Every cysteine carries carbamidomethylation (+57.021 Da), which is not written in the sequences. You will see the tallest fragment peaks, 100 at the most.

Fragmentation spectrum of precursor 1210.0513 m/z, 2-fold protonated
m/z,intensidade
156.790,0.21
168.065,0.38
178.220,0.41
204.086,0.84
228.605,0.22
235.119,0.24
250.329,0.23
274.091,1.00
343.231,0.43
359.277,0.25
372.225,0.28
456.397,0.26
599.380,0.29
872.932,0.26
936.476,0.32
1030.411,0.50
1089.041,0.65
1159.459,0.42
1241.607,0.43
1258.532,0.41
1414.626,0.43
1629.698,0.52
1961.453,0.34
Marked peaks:
  1030.411 y8
  1159.459 y9
  1258.532 y10
  1414.626 y12
  1629.698 y14
Best candidate: LANYTNLSQGVVEHEEDEESR
Conf.: highly likely, 90%
Formula: C100H155N29O41
Calculated mass: 2418.0935 Da
Precursor mass error: -2.3 ppm
Intensity explained: 24%

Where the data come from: organism=Homo sapiens. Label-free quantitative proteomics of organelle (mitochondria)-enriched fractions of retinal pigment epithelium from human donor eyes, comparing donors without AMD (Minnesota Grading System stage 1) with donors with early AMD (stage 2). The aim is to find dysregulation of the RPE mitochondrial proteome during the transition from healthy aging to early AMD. Sample conditions: material: retinal pigment epithelium, organelle-enriched fraction; clinical group: no AMD (Minnesota Grading System stage 1). Peptides were generated by digestion with trypsin. Tandem mass spectra were obtained on Orbitrap Fusion Lumos.